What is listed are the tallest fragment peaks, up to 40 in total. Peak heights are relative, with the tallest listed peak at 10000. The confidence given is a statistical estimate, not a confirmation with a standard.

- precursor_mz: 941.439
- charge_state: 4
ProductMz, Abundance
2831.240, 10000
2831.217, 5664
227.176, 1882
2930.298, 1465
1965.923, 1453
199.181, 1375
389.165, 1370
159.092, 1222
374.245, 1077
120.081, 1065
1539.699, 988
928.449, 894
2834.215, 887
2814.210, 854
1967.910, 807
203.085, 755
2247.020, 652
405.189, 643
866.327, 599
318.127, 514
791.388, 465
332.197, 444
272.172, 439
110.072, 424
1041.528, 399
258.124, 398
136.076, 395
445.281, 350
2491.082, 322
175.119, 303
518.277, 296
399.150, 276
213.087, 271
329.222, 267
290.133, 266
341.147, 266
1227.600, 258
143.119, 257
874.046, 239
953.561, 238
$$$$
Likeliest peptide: none found
Precursor neutral mass: 3761.727 Da

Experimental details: Sampled organism(s): Bacillus subtilis subsp. subtilis str. 168. The digesting enzyme was trypsin. The instrument used was Q Exactive.